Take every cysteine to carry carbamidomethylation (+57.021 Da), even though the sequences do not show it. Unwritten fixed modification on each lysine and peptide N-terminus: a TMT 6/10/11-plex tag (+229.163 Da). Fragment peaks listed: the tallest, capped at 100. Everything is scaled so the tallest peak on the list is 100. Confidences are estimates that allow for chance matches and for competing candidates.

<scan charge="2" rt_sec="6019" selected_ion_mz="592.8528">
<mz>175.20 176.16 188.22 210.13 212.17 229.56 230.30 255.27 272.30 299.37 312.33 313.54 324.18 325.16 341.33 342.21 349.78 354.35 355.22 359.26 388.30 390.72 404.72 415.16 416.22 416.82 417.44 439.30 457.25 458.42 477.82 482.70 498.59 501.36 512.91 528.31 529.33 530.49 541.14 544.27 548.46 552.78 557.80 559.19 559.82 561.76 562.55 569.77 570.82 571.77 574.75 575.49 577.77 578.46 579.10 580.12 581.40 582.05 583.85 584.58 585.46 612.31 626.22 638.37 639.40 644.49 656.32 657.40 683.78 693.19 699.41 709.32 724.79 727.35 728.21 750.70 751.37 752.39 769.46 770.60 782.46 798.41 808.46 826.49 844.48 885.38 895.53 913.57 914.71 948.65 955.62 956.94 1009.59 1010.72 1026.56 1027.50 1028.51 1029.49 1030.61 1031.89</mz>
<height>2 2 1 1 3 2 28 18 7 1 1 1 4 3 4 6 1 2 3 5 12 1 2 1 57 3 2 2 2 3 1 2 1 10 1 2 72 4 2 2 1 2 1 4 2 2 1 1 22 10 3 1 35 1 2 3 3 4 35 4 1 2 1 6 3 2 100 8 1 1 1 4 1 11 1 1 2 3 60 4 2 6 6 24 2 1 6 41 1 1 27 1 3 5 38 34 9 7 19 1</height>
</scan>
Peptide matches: {"WLPTVSPR": 0.99}
PTMs: only the fixed ones; Mass error: -0.5 ppm; Bond coverage: 6 of 7; Protein: Mannosyltransferase (PAPYR_8194, A0ABQ8UB77); Position in protein: 591-598; Organism: Paratrimastix pyriformis; Peptide ends: one end was not made by the enzyme; Residues the ladder does not order: P3-T4
Assigned peaks:
- 175.20: y1
- 272.30: y2
- 342.21: y3-NH3
- 359.26: y3
- 388.30: a1
- 416.22: b1
- 501.36: a2
- 529.33: b2
- 530.49: b2 isotope
- 583.85: prec-H2O++
- 638.37: y6-H2O
- 656.32: y6
- 657.40: y6 isotope
- 709.32: b4-H2O
- 727.35: b4
- 728.21: b4 isotope
- 752.39: y7-NH3
- 769.46: y7
- 770.60: y7 isotope
- 808.46: b5-H2O
- 826.49: b5
- 895.53: b6-H2O
- 913.57: b6
- 914.71: b6 isotope
- 1010.72: b7

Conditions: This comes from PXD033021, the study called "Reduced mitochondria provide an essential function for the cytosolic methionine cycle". Organism: Paratrimastix pyriformis. Recorded for this sample: material: cells; tmt channels: differential centrifugation subcellular fractions (LOPIT). The digest was prepared with trypsin. The spectra come from Orbitrap Fusion, and fragmentation was by CID. Fragment m/z values are accurate only to about 0.5.